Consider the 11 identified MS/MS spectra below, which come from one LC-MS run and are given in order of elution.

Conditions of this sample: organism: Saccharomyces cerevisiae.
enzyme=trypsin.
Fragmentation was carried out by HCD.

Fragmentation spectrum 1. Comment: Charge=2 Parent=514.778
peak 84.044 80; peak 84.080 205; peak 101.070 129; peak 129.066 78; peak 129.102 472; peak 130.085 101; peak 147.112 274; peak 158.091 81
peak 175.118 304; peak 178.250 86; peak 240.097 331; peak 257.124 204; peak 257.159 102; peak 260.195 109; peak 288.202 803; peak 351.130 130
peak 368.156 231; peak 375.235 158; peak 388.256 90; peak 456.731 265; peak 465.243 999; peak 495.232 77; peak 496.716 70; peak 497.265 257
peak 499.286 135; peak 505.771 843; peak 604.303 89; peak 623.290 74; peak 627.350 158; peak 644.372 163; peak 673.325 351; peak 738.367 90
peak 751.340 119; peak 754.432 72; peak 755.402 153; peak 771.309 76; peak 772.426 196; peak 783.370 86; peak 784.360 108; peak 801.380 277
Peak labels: imm Q-NH3 84.04, imm K-NH3 84.08, a1 101.07, y1-H2O 129.10, y1-NH3 130.09, y1 147.11, b2-NH3 240.10, b2 257.12, y2 260.20, b3-NH3 368.16, y3 388.26, b4-H2O 495.23, y4-NH3 499.29, p-H2O²⁺ 505.77, b5-H2O 623.29, y5-NH3 627.35, y5 644.37, b6-H2O 751.34, y6-NH3 755.40, y6 772.43
Interpretation: QQQQQQLK, probability 99%
Elemental formula: C42H73N15O15
Monoisotopic mass: 1027.5411 Da
Bond coverage: 5 of 7

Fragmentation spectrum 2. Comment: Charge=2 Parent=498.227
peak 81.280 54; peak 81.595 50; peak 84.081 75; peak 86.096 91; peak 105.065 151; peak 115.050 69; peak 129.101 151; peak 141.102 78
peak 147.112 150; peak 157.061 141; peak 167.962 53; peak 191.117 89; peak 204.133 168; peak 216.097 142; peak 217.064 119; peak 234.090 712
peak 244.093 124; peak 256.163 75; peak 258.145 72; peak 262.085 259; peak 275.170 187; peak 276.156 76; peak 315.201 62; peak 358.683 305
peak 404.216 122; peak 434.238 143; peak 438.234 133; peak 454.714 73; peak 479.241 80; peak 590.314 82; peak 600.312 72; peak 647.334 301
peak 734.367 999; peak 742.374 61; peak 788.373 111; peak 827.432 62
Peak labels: imm K-NH3 84.08, y1-H2O 129.10, y1 147.11, y2 204.13, a2 234.09, y3-NH3 258.15, b2 262.09, y3 275.17, y8-H2O²⁺ 358.68, y4 404.22, y9²⁺ 454.71, y6 590.31, y7 647.33, y8 734.37
Interpretation: SC[+71.0371]SGSVEAGK, probability 90%

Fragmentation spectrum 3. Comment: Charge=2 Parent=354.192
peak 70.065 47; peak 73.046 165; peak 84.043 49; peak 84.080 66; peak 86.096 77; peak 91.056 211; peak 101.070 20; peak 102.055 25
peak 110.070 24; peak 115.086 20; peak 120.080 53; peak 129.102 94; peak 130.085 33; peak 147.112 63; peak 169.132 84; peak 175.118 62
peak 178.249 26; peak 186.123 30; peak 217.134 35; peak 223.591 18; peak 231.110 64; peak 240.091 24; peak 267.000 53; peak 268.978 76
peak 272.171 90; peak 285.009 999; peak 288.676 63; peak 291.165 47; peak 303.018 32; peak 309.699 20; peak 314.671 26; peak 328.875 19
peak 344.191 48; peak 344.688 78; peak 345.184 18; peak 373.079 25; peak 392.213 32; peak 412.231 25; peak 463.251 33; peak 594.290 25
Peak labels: imm K-NH3 84.08, imm L/I 86.10, y1-H2O 129.10, y1-NH3 130.09, y1 147.11, y2-H2O 186.12, a2 217.13, y3 291.17, p-H2O²⁺ 345.18, y4 392.21, y5 463.25, y6 594.29
Interpretation: LMATSGK, probability 90%
Elemental formula: C29H54N8O10S
Monoisotopic mass: 706.3684 Da
Bond coverage: 5 of 6

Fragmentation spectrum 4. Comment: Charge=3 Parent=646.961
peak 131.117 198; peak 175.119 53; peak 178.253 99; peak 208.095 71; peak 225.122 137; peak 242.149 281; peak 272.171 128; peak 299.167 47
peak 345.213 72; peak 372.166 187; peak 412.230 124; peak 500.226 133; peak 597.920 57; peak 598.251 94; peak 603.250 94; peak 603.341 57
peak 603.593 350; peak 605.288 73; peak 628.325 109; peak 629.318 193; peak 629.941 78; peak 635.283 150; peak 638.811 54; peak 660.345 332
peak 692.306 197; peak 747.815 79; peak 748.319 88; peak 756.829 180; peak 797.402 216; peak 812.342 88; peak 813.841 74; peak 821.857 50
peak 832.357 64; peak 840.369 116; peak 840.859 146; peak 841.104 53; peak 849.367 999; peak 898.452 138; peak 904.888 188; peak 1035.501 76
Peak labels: y1 175.12, b2-NH3 225.12, b2 242.15, y2 272.17, b3 299.17, y10²⁺ 605.29, y6 660.35, y11²⁺ 692.31, y12-H2O²⁺ 747.82, y12-NH3²⁺ 748.32, y12²⁺ 756.83, y7 797.40, y13-NH3²⁺ 812.34, y14-H2O²⁺ 840.37, y14-NH3²⁺ 840.86, y14²⁺ 849.37, y8 898.45, y15-NH3²⁺ 904.89, y9 1035.50
Interpretation: LQGQEC[+71.0371]C[+71.0371]HTHGPAYPR, probability 90%

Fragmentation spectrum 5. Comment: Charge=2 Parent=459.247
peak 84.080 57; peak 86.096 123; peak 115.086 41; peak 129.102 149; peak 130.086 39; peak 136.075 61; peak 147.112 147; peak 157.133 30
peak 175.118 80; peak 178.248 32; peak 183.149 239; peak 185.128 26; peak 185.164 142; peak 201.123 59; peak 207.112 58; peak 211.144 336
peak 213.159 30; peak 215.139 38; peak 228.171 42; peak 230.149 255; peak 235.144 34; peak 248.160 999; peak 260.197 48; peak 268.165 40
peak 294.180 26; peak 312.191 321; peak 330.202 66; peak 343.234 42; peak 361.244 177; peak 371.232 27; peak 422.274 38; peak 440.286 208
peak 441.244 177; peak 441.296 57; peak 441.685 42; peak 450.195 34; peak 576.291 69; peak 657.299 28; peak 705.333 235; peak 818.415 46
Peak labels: imm L/I 86.10, y1 175.12, a2 185.16, b2 213.16, y4 576.29, y5 705.33, y6 818.42
Interpretation: VIEC[+71.0371]NIR, probability 90%

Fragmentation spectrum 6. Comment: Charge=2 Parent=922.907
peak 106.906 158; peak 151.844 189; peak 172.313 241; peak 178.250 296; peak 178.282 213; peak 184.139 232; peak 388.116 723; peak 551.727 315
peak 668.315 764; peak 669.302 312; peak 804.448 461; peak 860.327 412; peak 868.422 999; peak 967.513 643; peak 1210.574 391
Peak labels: b3-H2O 388.12, y5 668.32, y7 868.42, y8 967.51, y10 1210.57
Interpretation: EEM[+15.9949]TQNEVSITC[+71.0371]M[+15.9949]VK, probability 90%

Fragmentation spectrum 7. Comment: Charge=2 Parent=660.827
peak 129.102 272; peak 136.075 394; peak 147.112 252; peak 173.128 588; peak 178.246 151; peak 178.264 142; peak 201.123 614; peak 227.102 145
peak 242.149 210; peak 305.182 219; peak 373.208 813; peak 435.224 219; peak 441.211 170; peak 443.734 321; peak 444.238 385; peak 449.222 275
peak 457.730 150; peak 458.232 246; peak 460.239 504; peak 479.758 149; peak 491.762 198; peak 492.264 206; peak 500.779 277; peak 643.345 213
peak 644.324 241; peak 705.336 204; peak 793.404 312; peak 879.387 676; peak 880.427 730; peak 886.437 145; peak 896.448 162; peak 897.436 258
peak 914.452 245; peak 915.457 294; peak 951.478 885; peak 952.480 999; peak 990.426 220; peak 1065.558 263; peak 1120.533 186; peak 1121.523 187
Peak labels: y1-H2O 129.10, y1 147.11, a2 173.13, b2 201.12, y3 305.18, y7 705.34, y8 879.39, y9-NH3 990.43, y10 1120.53
Interpretation: SLLQC[+71.0371]DDGITGK, probability 90%

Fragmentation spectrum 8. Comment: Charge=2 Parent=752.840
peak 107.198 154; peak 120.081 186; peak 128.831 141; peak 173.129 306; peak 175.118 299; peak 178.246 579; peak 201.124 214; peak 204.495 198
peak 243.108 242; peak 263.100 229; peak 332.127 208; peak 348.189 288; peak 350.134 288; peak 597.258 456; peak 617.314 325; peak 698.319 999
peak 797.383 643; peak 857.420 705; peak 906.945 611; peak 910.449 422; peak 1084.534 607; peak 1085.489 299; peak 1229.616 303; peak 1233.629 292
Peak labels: imm F 120.08, y1 175.12, b2 263.10, b3-H2O 332.13, b3 350.13, y5 597.26, y6 698.32, y7 797.38, y8 910.45
Interpretation: FDSAC[+71.0371]LVTGSYDR, probability 90%

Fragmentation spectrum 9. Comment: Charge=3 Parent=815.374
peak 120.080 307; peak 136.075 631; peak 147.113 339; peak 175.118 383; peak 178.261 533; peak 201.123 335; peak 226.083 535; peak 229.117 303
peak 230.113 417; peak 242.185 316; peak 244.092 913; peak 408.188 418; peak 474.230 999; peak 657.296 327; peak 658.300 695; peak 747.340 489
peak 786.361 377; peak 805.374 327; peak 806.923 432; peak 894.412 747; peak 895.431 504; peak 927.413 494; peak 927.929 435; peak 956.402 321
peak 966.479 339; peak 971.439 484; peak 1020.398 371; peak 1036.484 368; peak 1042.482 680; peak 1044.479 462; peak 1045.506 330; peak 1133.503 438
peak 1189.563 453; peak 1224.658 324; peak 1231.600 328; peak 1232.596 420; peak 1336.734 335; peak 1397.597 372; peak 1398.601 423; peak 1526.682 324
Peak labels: imm F 120.08, imm Y 136.08, y1 175.12, b2-H2O 226.08, b2 244.09, y5 657.30, y15²⁺ 927.41, y8-CH4SO 956.40, y8 1020.40, y17²⁺ 1044.48, y9 1133.50, y11 1397.60, y11+i 1398.60
Interpretation: ENLSFTQVQTYLSM(+15.99)ESHEER, probability 90%
Elemental formula: C103H158N28O39S
Monoisotopic mass: 2443.0962 Da
Bond coverage: 8 of 19

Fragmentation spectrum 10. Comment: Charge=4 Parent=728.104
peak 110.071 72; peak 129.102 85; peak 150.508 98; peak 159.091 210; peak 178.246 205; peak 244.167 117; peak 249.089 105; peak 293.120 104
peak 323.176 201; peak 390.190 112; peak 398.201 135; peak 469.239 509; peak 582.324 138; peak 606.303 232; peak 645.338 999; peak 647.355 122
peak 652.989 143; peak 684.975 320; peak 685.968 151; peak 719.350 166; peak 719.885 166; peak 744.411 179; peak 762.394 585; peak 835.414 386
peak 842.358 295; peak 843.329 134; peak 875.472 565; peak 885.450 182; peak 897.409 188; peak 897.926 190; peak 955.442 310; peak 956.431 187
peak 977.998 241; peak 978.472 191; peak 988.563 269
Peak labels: imm H 110.07, imm W 159.09, b2 249.09, y5²⁺ 323.18, y5 645.34, b16³⁺ 684.98, y6 744.41, y13²⁺ 835.41, b7 842.36, b8 955.44, y15²⁺ 978.00
Interpretation: TM(+15.99)NHNDLIWVHDYHLM(+15.99)LVPEMLR, probability 90%
Elemental formula: C129H197N35O36S3
Monoisotopic mass: 2908.3823 Da
Bond coverage: 7 of 22

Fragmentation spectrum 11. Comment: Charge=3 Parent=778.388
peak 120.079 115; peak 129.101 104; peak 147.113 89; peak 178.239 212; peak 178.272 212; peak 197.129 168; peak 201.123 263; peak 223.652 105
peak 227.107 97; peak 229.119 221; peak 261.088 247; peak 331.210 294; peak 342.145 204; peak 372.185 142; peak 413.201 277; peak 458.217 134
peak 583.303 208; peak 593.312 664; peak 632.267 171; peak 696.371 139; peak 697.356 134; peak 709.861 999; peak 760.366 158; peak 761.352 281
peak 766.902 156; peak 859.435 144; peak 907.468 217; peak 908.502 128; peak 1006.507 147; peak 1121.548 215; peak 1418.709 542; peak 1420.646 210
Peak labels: imm F 120.08, a2 201.12, b2 229.12, y3 331.21, b3-H2O 342.15, internal-PSLD 413.20, y5 583.30, y6 696.37, y12²⁺ 709.86, y7 859.44, y8 1006.51, y9 1121.55, y12 1418.71
Interpretation: EVMEEIALPSLDFYLHDGVR, probability 90%
Elemental formula: C105H161N25O33S
Monoisotopic mass: 2332.1409 Da
Bond coverage: 8 of 19